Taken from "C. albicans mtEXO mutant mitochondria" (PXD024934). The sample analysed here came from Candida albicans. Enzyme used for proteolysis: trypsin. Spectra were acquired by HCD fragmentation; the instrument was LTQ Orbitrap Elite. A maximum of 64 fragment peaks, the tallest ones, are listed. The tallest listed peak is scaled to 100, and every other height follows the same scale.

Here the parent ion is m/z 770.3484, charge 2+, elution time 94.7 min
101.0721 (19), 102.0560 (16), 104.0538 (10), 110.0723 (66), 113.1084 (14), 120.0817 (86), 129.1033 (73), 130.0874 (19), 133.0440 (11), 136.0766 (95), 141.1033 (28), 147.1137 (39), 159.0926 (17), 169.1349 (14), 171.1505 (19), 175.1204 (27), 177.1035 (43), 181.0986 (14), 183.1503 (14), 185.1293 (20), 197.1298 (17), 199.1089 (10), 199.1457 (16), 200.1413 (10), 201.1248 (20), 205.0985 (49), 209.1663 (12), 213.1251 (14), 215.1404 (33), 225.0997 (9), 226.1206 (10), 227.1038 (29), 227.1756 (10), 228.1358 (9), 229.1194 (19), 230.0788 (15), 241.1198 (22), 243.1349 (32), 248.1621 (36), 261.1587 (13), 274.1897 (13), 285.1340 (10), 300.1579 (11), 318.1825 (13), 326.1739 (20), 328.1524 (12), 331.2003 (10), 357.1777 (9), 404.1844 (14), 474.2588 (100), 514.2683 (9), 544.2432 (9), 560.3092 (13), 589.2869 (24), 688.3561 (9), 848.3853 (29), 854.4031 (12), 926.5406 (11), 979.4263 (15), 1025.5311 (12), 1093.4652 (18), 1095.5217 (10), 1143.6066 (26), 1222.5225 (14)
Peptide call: GFLENMC(cam)VDPETK
Estimated probability: 0.99
Modified residues: carbamidomethylation on C7; Elemental formula: C65H102N16O23S2; Calculated monoisotopic mass: 1538.6745 Da; Explained intensity: 44%; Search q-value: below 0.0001; Species: Candida albicans; Order not fixed by the main ion series: G1-F2, P10-E11
Marked peaks: y4 = 474.2588 | Imm-F = 120.0817 | y1-18 = 129.1033 | b2 = 205.0985 | a2 = 177.1035 | y1 = 147.1137 | y2 = 248.1621 | y7 = 848.3853 | y5 = 589.2869 | y1-17 = 130.0874 | y9 = 1093.4652 | Imm-E = 102.0560 | y8 = 979.4263 | y10 = 1222.5225 | b3 = 318.1825 | internal PET = 328.1524 | Imm-C(cam) = 133.0440 | Imm-M = 104.0538 | b5-17 = 544.2432 | internal LEN = 357.1777 | y6 = 688.3561